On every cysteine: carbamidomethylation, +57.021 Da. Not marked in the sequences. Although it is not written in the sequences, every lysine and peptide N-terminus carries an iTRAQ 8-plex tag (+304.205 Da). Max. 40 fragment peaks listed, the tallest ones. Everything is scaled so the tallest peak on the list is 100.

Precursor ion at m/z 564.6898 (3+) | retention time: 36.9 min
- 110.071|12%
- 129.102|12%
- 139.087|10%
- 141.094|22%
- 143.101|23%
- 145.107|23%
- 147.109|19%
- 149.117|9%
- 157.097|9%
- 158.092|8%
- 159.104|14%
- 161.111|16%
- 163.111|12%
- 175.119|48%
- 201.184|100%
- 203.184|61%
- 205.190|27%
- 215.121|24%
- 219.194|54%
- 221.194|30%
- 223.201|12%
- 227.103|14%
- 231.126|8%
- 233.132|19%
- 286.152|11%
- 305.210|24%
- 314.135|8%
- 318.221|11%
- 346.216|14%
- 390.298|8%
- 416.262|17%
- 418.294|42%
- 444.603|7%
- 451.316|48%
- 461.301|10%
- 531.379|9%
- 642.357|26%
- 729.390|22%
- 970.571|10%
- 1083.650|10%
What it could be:
  ILKSPEIQR - 0.99
Modified residues: only the fixed ones
Formula: C62[13C]14H134N20[15N]2O20
Calculated mass: 1691.0555 Da
Precursor error: -4.7 ppm
Share of listed intensity explained: 26%
Cleavages seen: 6 of 8
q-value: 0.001
Measured neutral mass: 1691.048 Da
Fragment assignments:
* 175.119 = y1
* 418.294 = b1
* 642.357 = y5
* 305.210 = cleaved tag
* 729.390 = y6
* 416.262 = y3
* 286.152 = y2-NH3
* 531.379 = b2
* 314.135 = internal-SPE
* 158.092 = y1-NH3
* 390.298 = a1

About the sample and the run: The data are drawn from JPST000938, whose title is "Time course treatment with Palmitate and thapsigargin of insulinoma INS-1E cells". Source species: Rattus rattus. Sample conditions: material: INS-1E insulinoma cells; strain: INS-1E. Protease for the digest: trypsin. Instrument: LTQ Orbitrap Velos, HCD.